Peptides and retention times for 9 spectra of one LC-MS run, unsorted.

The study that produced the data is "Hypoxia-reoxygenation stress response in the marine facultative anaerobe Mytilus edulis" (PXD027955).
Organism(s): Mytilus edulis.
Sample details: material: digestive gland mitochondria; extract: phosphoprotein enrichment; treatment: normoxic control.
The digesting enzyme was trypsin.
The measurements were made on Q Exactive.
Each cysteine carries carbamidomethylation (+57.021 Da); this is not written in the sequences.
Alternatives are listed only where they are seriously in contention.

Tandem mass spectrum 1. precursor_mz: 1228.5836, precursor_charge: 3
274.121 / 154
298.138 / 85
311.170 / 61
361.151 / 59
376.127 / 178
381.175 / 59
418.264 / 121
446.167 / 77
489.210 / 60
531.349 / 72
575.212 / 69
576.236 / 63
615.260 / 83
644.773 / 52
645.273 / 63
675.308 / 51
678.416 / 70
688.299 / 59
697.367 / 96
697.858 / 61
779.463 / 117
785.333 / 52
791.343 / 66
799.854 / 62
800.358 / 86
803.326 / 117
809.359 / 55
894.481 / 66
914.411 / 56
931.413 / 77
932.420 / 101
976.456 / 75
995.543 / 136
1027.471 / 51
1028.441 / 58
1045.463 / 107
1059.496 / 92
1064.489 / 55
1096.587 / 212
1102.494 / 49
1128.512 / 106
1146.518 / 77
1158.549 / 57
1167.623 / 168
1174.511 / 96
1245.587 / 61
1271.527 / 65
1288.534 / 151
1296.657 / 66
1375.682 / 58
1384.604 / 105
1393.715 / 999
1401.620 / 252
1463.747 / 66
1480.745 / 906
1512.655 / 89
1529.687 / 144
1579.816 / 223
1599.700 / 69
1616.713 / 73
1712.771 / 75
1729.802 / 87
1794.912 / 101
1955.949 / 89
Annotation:
- 418.264: y4
- 531.349: y5 +L
- 678.416: y6 +F
- 779.463: y7 +T
- 894.481: y8 +D
- 995.543: y9 +T
- 1096.587: y10 +T
- 1167.623: y11 +A
- 1296.657: y12 +E
- 1393.715: y13 +P
- 697.367: y13^2+
- 1480.745: y14 +S
- 1579.816: y15 +V
- 1794.912: y17 +SQ
- 274.121: b2 +CI
- 446.167: b4 +GD
- 575.212: b5 +E
- 688.299: b6 +L
- 803.326: b7 +D
- 931.413: b8 +K
- 1045.463: b9 +N
- 1174.511: b10 +E
- 1288.534: b11 +N
- 644.773: b11^2+
- 1401.620: b12 +I
- 1529.687: b13 +Q
- 1616.713: b14 +S
- 1729.802: b15 +L
- 1102.494: b19^2+
- 1028.441: b9-NH3
- 1271.527: b11-NH3
- 1384.604: b12-NH3
- 1512.655: b13-NH3
- 1599.700: b14-NH3
- 799.854: b14-H2O^2+
- 800.358: b14-NH3^2+
- 1712.771: b15-NH3
- 298.138: int. PEA
- 361.151: int. SLC
- 376.127: int. CSQ
- 489.210: int. QSLC
- 615.260: int. PEATTD
- 645.273: b11^2+ 13C
Best match: CIGDELDKNENIQSLCSQVSPEATTDTFLTVAK
Estimated confidence: 0.99
tR = 125.3 min

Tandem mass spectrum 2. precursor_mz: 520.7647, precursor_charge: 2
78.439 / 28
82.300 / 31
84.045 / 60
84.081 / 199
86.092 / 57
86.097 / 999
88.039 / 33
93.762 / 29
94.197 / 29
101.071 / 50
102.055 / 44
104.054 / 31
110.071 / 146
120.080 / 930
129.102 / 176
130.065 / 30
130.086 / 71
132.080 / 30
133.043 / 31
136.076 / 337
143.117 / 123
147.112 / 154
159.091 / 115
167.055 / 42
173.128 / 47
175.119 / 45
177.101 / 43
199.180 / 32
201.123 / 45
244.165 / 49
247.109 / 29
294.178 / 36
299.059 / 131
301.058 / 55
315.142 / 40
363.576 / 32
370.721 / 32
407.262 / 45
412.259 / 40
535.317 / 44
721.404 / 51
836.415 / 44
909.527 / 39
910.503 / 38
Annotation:
- 147.112: y1 +K
- 294.178: y2 +F
- 407.262: y3 +L
- 535.317: y4 +Q
- 721.404: y5 +W
- 836.415: y6 +D
- 129.102: y1-H2O
- 130.086: y1-NH3
- 177.101: a2
- 315.142: int. WQ
- 84.045: immonium Q-NH3
- 84.081: immonium K-NH3
- 86.097: immonium L/I
- 88.039: immonium D
- 101.071: immonium Q
- 120.080: immonium F
- 159.091: immonium W
Best match: FGDWQLFK
Estimated confidence: 0.99
tR = 111.5 min

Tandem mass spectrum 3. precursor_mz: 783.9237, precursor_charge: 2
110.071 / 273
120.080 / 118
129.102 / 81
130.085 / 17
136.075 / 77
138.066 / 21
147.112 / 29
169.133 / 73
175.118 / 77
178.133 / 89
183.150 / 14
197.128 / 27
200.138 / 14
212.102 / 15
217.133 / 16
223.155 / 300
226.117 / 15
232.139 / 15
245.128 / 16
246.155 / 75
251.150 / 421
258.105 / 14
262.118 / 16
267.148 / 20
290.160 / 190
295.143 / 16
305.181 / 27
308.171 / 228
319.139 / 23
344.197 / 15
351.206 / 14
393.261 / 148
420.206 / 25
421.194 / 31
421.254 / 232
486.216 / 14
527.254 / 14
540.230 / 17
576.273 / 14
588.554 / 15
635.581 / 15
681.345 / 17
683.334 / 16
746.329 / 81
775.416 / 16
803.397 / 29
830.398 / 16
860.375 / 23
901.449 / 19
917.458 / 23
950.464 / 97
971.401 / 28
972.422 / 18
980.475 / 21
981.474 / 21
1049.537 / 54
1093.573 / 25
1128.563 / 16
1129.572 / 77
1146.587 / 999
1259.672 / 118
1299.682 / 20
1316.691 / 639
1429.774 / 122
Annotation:
- 175.118: y1 +R
- 246.155: y2 +A
- 803.397: y7
- 950.464: y8 +F
- 1049.537: y9 +V
- 1146.587: y10 +P
- 1259.672: y11 +L
- 1316.691: y12 +G
- 1429.774: y13 +L
- 251.150: b2 +HL
- 308.171: b3 +G
- 421.254: b4 +L
- 290.160: b3-H2O
- 223.155: a2
- 393.261: a4
- 169.133: int. PV-CO
- 197.128: int. PV
- 258.105: int. QE
- 262.118: int. FN
- 344.197: int. PVF
- 110.071: immonium H
- 120.080: immonium F
Best match: HLGLPVFNSVQEAR
Estimated confidence: 0.99
tR = 83.3 min

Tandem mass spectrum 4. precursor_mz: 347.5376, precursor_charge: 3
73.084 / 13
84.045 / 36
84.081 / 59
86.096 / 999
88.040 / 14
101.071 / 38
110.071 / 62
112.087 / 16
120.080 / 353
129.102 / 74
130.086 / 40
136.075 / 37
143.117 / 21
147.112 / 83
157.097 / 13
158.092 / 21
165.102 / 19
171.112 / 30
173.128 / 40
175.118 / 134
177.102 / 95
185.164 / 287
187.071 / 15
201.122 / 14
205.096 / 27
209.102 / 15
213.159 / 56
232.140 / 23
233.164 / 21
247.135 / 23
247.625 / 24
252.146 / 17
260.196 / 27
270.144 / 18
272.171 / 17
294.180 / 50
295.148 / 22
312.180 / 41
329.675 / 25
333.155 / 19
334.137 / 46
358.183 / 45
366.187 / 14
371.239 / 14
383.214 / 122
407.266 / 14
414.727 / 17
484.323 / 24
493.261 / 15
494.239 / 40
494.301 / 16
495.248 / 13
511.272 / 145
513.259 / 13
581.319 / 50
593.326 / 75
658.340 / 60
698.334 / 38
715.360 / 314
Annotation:
- 175.118: y1 +R
- 312.180: y2 +H
- 383.214: y3 +A
- 511.272: y4 +Q
- 658.340: y5 +F
- 329.675: y5^2+
- 715.360: y6 +G
- 358.183: y6^2+
- 414.727: y7^2+ +I
- 213.159: b2 +LV
- 158.092: y1-NH3
- 295.148: y2-NH3
- 366.187: y3-NH3
- 493.261: y4-H2O
- 247.625: y4-NH3^2+
- 698.334: y6-NH3
- 185.164: a2
- 143.117: int. IG-CO
- 171.112: int. IG
- 177.102: int. GF-CO
- 205.096: int. GF
- 209.102: int. AH
- 333.155: int. GFQ
- 84.045: immonium Q-NH3
- 86.096: immonium L/I
- 101.071: immonium Q
- 110.071: immonium H
- 112.087: immonium R-NH3
- 120.080: immonium F
Best match: LVIGFQAHR
Estimated confidence: 0.99
tR = 51.9 min

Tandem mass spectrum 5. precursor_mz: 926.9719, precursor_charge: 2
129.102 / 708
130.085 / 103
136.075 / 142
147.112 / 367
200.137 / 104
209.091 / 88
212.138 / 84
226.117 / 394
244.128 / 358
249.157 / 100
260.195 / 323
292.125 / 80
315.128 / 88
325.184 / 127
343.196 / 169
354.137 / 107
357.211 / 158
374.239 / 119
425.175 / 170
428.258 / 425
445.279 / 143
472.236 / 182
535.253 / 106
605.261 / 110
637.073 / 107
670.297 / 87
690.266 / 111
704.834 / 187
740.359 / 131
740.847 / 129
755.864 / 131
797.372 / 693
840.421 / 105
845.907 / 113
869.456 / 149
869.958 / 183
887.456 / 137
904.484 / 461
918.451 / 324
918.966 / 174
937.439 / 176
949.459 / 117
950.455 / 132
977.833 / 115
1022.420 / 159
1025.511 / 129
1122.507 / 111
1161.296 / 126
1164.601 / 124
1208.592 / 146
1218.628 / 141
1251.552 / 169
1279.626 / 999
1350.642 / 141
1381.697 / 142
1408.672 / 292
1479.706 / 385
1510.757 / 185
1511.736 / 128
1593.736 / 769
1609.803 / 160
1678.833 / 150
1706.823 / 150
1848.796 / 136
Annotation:
- 147.112: y1 +K
- 260.195: y2 +L
- 374.239: y3 +N
- 445.279: y4 +A
- 949.459: y8
- 1218.628: y10 +LR
- 1381.697: y11 +Y
- 1510.757: y12 +E
- 755.864: y12^2+
- 1609.803: y13 +V
- 869.456: y14^2+ +K
- 244.128: b2 +DK
- 343.196: b3 +V
- 472.236: b4 +E
- 904.484: b7 +YLR
- 1164.601: b9 +PY
- 1279.626: b10 +D
- 1408.672: b11 +E
- 704.834: b11^2+
- 1479.706: b12 +A
- 740.359: b12^2+
- 1593.736: b13 +N
- 797.372: b13^2+
- 1706.823: b14 +L
- 129.102: y1-H2O
- 130.085: y1-NH3
- 357.211: y3-NH3
- 428.258: y4-NH3
- 226.117: b2-H2O
- 325.184: b3-H2O
- 887.456: b7-NH3
- 1678.833: a14
- 918.451: precursor-NH3^2+
- 315.128: int. EAN
- 690.266: int. PYDEAN
- 136.075: immonium Y
- 869.958: y14^2+ 13C
- 950.455: y8 13C
Best match: DKVEYLRPYDEANLK
Estimated confidence: 0.99
tR = 68.4 min

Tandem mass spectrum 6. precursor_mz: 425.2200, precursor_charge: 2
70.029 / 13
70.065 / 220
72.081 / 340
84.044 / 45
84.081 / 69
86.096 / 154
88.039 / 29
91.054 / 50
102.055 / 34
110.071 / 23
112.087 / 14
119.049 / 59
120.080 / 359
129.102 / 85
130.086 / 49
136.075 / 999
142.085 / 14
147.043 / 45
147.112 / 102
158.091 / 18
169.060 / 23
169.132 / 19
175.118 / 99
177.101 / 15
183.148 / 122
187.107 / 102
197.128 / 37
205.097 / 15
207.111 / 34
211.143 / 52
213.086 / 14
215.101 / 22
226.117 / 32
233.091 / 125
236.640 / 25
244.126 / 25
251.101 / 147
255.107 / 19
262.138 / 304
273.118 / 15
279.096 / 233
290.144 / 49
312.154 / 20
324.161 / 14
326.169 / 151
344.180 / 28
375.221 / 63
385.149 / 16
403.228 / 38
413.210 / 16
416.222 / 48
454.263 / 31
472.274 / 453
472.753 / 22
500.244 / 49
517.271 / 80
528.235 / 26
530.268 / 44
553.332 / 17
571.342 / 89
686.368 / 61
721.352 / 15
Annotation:
- 147.112: y1 +K
- 262.138: y2 +D
- 375.221: y3 +I
- 472.274: y4 +P
- 236.640: y4^2+
- 571.342: y5 +V
- 686.368: y6 +D
- 279.096: b2 +YD
- 129.102: y1-H2O
- 130.086: y1-NH3
- 244.126: y2-H2O
- 454.263: y4-H2O
- 553.332: y5-H2O
- 251.101: a2
- 169.132: int. VP-CO
- 183.148: int. PI-CO
- 187.107: int. DV-CO
- 197.128: int. VP
- 211.143: int. PI
- 215.101: int. DV
- 312.154: int. DVP
- 326.169: int. PID
- 70.065: immonium P
- 72.081: immonium V
- 84.081: immonium K-NH3
- 86.096: immonium L/I
- 88.039: immonium D
- 136.075: immonium Y
Best match: YDVPIDK
Estimated confidence: 0.99
tR = 54.3 min

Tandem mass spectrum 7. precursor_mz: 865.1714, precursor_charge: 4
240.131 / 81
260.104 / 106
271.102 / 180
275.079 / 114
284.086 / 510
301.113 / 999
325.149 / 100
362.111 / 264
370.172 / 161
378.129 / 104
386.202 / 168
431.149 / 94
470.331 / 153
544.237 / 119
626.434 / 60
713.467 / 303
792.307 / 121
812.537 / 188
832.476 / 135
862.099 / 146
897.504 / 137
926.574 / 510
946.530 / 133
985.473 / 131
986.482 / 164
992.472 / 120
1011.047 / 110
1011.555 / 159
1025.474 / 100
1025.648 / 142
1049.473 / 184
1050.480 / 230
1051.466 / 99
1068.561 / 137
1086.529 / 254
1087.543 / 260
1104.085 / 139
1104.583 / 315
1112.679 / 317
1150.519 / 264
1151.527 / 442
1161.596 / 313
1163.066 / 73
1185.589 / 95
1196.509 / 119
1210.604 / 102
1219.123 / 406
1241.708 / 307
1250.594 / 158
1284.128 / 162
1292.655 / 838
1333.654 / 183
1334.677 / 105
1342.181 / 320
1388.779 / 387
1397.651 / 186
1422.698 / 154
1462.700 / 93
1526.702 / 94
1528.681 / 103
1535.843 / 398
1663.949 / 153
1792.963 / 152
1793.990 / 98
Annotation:
- 470.331: y4
- 626.434: y5 +R
- 713.467: y6 +S
- 812.537: y7 +V
- 926.574: y8 +N
- 1025.648: y9 +V
- 1112.679: y10 +S
- 1241.708: y11 +E
- 1388.779: y12 +F
- 1535.843: y13 +F
- 1663.949: y14 +K
- 832.476: y14^2+
- 1792.963: y15 +E
- 946.530: y16^2+ +V
- 1011.047: y17^2+ +E
- 1068.561: y18^2+ +D
- 1104.085: y19^2+ +A
- 1161.596: y20^2+ +D
- 1219.123: y21^2+ +D
- 1292.655: y22^2+ +F
- 862.099: y22^3+
- 1342.181: y23^2+ +V
- 986.482: y25^3+ +NC
- 301.113: b3 +GQD
- 1210.604: y21-NH3^2+
- 1284.128: y22-NH3^2+
- 1333.654: y23-NH3^2+
- 284.086: b3-NH3
- 260.104: int. CV
- 275.079: int. NC
- 362.111: int. SNC
- 378.129: int. FDD
- 1011.555: y17^2+ 13C
- 1104.583: y19^2+ 13C
Best match: GQDISNCVFDDADEVEKFFESVNVSRPLLK
Estimated confidence: 0.99
tR = 148.6 min

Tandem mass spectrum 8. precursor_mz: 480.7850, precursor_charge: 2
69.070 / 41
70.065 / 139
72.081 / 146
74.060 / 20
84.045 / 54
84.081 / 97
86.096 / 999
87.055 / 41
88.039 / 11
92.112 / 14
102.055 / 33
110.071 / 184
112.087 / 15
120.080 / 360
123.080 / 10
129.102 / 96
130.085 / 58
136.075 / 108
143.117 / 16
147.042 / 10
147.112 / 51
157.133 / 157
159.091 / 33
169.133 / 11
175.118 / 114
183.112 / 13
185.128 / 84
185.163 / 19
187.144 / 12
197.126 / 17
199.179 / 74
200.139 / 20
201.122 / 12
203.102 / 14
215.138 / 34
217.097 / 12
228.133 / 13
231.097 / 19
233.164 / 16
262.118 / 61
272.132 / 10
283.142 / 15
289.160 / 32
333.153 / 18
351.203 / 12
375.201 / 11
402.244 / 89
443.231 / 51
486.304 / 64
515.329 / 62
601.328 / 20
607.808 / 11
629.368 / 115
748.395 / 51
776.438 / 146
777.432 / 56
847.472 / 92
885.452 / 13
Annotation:
- 175.118: y1 +R
- 289.160: y2 +N
- 402.244: y3 +L
- 515.329: y4 +I
- 629.368: y5 +N
- 776.438: y6 +F
- 847.472: y7 +A
- 185.128: b2 +IA
- 272.132: y2-NH3
- 157.133: a2
- 200.139: int. NI-CO
- 228.133: int. NI
- 262.118: int. FN
- 333.153: int. AFN
- 375.201: int. FNI
- 86.096: immonium L/I
- 87.055: immonium N
- 112.087: immonium R-NH3
- 120.080: immonium F
Best match: IAFNILNR
Estimated confidence: 0.99
tR = 87.5 min

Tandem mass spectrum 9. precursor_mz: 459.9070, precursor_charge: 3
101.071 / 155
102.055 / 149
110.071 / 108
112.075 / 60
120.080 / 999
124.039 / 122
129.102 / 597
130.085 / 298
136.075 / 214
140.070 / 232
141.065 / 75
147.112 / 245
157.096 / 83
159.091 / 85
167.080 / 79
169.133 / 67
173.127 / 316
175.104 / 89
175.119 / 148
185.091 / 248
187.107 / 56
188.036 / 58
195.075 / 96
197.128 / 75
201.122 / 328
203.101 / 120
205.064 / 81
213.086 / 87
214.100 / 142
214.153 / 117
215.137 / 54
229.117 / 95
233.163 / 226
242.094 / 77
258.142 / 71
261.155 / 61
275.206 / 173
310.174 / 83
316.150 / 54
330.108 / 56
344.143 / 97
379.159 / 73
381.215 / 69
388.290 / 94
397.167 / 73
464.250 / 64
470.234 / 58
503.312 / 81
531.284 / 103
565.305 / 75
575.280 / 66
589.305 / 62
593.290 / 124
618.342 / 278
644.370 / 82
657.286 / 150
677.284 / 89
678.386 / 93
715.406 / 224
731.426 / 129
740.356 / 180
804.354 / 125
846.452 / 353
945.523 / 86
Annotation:
- 147.112: y1 +K
- 275.206: y2 +K
- 388.290: y3 +I
- 503.312: y4 +D
- 618.342: y5 +D
- 731.426: y6 +I
- 846.452: y7 +D
- 945.523: y8 +V
- 129.102: y1-H2O
- 130.085: y1-NH3
- 565.305: y10-H2O^2+
- 213.086: b2-H2O
- 102.055: a1
- 203.101: a2
- 316.150: int. TVD
- 344.143: int. DID
Best match: ETTTVDIDDIKK
Estimated confidence: 0.99
tR = 57.4 min